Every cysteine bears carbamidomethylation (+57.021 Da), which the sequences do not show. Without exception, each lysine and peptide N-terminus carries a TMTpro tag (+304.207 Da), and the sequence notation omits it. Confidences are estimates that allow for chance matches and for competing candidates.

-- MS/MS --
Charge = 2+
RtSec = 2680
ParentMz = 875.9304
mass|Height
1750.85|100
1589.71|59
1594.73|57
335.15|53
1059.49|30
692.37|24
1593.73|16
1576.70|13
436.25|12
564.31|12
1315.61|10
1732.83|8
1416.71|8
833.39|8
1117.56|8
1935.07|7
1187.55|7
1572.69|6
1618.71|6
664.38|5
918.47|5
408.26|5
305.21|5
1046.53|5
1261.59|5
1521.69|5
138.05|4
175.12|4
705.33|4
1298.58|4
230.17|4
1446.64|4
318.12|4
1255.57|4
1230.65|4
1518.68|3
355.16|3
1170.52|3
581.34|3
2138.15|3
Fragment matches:
ion	m/z
y1 +R	175.12
y2 +C	335.15
y6	705.33
y7 +Q	833.39
y9 +PE	1059.49
y10 +Q	1187.55
y11 +Q	1315.61
b1 +M	436.25
b2 +Q	564.31
b3 +Q	692.37
b5 +PE	918.47
b6 +Q	1046.53
b7 +A	1117.56
b8 +L	1230.65
b10 +AD	1416.71
y2-NH3	318.12
y10-NH3	1170.52
y11-NH3	1298.58
a1	408.26
a3	664.38
parent	1750.85
QPE internal	355.16
whole tag	305.21
Candidate sequences:
* MQQPEQALADCR (very high)
PTMs: only the fixed ones; Monoisotopic mass: 1749.8463 Da; Precursor mass error: -0.0 ppm; Matched intensity: 61%; Bonds covered: 9 of 11; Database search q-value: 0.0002; Residues whose order the peaks leave open: P4-E5, A9-D10

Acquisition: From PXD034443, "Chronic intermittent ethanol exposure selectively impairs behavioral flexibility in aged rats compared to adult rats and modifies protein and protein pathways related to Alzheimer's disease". In terms of species, the sample is from Rattus norvegicus. Sample conditions: material: hippocampus; time: young adult (8 weeks old at start); tmt mix: ethanol gavage and water gavage rats; fraction: 16. The digesting enzyme was trypsin. The peptides were measured on Q Exactive HF.